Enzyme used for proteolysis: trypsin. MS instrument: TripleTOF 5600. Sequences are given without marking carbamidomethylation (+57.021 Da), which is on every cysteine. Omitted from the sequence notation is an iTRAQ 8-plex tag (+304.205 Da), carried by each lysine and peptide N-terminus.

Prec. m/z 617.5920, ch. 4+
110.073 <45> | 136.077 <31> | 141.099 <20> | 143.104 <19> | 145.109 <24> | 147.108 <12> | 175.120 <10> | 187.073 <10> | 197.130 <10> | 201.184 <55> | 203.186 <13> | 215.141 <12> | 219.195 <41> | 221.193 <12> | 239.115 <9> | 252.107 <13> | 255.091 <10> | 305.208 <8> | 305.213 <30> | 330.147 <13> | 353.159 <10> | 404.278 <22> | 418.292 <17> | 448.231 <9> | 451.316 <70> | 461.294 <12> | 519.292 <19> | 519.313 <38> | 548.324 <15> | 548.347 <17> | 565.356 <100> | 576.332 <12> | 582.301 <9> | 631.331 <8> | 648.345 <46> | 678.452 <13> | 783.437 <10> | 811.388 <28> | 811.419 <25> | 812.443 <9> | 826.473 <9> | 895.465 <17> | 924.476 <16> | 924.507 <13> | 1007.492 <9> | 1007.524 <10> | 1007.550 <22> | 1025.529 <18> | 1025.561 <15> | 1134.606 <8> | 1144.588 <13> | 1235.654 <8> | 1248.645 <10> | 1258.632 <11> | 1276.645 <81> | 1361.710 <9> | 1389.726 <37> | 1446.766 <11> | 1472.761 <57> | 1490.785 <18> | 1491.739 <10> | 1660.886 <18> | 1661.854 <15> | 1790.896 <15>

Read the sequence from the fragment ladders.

The precursor is at m/z 617.5920, its charge is 4+, and its neutral mass is 2466.339 Da.

From the C-terminus, the y series, with water plus one proton (19.018) as its origin:
y1 451.316: +432.298 = K(+304.21)
y2 565.356: +114.040 = N
y3 678.452: +113.096 = L/I
Step from the final y ion to the whole peptide (MH+): 1788.89 = a stretch of undetermined residues

b ladder, starting at 1.007 for a proton, read from the N-terminus:
b1 404.278: +403.271 = V with the terminal +304.21
b2 519.313: +115.035 = D
b3 648.345: +129.032 = E
b4 811.419: +163.074 = Y
b5 924.507: +113.088 = L/I
b6 1025.561: +101.054 = T
b8 1276.645: +251.084 = a gap that may be H + N (this step gives no order)
b9 1389.726: +113.081 = L/I
b10 1490.785: +101.059 = T
b12 1660.886: +170.101 = a gap that may be A + V, or G + L/I (this step gives no order)

From b 1660.886, y 678.452 and the neutral mass: 129.02 = E

These steps get as far as VDEYLT[251.084 Da]LT[170.101 Da]ELNK, leaving the gaps open. L is written for L/I.

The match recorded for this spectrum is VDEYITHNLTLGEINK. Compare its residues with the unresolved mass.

HN accounts for the 251.084 gap (calc. 251.102).
LG accounts for the 170.101 gap (calc. 170.106).
The peptide's calculated mass is 2466.358 Da.

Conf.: 99%
Fragment annotation:
y2	565.356
b8	1276.645
y1	451.316
b10-H2O	1472.761
b3	648.345
H immonium	110.073
b2	519.313
b9	1389.726
Y immonium	136.077
tag ion	305.213
b4	811.419
b1	404.278
b10	1490.785
b12	1660.886
b13++	895.465
y2-NH3	548.324
b6	1025.561
internal HN	252.107
y3	678.452
b7-H2O	1144.588
b5	924.507
internal IT	215.141
b8-H2O	1258.632
internal IT-H2O	197.130
a8	1248.645
b6-H2O	1007.524
internal GE	187.073
internal THN	353.159
internal TH	239.115